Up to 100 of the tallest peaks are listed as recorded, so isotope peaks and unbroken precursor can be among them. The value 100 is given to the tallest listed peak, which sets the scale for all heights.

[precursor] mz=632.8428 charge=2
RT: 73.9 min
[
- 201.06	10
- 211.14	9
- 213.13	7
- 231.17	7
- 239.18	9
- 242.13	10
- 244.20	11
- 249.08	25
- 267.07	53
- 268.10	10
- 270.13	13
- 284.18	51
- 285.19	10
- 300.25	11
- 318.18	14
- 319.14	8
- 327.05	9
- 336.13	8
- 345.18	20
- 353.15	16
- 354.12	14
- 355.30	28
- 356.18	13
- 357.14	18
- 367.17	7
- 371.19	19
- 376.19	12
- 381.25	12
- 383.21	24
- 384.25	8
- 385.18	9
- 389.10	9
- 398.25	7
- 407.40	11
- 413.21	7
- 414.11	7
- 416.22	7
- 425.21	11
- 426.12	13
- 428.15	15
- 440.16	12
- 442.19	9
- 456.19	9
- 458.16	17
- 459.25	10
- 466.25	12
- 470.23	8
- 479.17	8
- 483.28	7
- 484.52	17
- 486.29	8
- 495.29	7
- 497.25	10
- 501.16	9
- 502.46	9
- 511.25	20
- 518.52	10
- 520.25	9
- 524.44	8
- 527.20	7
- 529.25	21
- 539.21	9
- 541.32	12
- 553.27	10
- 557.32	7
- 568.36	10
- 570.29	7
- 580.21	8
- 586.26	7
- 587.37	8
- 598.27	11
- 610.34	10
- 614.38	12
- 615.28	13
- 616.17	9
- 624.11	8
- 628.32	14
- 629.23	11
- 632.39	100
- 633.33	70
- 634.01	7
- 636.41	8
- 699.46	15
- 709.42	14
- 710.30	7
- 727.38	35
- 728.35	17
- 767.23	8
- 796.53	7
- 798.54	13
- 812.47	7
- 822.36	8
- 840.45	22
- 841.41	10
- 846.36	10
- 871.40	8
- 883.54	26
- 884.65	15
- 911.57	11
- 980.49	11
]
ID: LGLVTGGEIASTF (confident, 99%)
Modified residues: none
Calculated monoisotopic mass: 1263.6711 Da
Mass error: -0.0 ppm
Backbone bonds with an ion: 8 of 12
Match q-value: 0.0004
Organism: Arabidopsis thaliana
Cleavage: one end was not made by the enzyme
Peak labels:
ion	m/z
y2	267.07
y3	354.12
y4	425.21
b3	284.18
b4	383.21
b6	541.32
b7	598.27
b8	727.38
b9	840.45
b10	911.57
y3-H2O	336.13
y5-H2O	520.25
b5-H2O	466.25
b11-H2O	980.49
b4 13C	384.25
b8 13C	728.35
b9 13C	841.41

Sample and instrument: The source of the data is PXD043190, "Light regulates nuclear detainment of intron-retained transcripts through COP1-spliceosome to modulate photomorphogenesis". The sample derives from Arabidopsis thaliana. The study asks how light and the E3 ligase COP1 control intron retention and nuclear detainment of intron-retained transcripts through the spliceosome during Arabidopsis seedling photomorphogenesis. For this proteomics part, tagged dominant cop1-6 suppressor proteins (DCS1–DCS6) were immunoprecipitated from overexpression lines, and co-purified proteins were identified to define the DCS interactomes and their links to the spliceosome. Proteins were cut into peptides with trypsin. Fragmentation was carried out by HCD, with Orbitrap Fusion as the instrument. Fragment tolerance: 0.5 m/z.